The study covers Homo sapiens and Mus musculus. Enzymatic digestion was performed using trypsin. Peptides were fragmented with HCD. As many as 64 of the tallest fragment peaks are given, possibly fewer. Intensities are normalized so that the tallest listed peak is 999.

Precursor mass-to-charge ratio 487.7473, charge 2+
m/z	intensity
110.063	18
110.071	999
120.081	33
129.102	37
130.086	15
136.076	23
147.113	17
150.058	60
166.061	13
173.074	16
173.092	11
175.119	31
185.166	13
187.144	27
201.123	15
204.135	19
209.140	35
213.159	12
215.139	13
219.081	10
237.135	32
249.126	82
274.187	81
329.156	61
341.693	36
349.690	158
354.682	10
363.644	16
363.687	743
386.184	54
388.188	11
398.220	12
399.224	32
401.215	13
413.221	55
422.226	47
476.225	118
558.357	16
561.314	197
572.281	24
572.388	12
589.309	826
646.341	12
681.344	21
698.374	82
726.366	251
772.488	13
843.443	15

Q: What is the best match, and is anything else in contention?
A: RGDFIHVM [98%]

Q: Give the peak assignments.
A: H immonium (110.07) | b5 (589.31) | b6++ (363.69) | b6 (726.37) | a5 (561.31) | b4 (476.23) | y2 (249.13) | a6 (698.37) | b3 (329.16) | y1 (150.06) | b7++ (413.22) | y3 (386.18) | internal HV-CO (209.14) | F immonium (120.08) | internal HV (237.14) | b5-NH3 (572.28) | y5 (646.34) | internal FIH (398.22) | b6-H2O++ (354.68)